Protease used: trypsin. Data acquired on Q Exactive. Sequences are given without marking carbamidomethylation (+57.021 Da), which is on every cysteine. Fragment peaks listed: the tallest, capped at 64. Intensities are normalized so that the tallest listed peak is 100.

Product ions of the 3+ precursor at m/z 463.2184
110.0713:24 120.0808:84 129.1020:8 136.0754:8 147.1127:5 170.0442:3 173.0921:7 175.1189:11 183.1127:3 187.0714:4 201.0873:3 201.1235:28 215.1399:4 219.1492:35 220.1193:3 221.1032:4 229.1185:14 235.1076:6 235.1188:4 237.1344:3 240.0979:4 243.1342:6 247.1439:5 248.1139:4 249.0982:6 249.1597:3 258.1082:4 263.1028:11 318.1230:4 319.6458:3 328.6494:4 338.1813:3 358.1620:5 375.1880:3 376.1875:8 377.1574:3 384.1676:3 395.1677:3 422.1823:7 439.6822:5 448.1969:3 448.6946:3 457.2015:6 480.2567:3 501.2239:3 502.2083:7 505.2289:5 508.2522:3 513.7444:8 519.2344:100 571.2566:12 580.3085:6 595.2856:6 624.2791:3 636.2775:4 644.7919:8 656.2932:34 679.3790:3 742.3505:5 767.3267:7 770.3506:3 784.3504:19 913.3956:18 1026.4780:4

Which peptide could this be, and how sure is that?
VFDLEQHPSCR - 0.99

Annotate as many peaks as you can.
immonium H at 110.07, immonium F at 120.08, y1 at 175.12, DL-CO internal at 201.12, LE-CO internal at 215.14, a2 at 219.15, DL internal at 229.12, FD-CO internal at 235.11, HP internal at 235.12, EQ-H2O internal at 240.10, LE internal at 243.13, b2 at 247.14, EQ internal at 258.11, FD internal at 263.10, y2-NH3 at 318.12, y5-H2O 2+ at 319.65, y5 2+ at 328.65, DLE internal at 358.16, FDL internal at 376.19, EQH-H2O internal at 377.16, y6-NH3 2+ at 384.17, EQH internal at 395.17, y3 at 422.18, y7-H2O 2+ at 448.20, y7 2+ at 457.20, y4-H2O at 501.22, y4-NH3 at 502.21, y8-NH3 2+ at 505.23, LEQH internal at 508.25, y8 2+ at 513.74, y4 at 519.23, y9 2+ at 571.26, y10-NH3 2+ at 636.28, y10 2+ at 644.79, y5 at 656.29, y6-NH3 at 767.33, y6 at 784.35, y7 at 913.40, y8 at 1026.48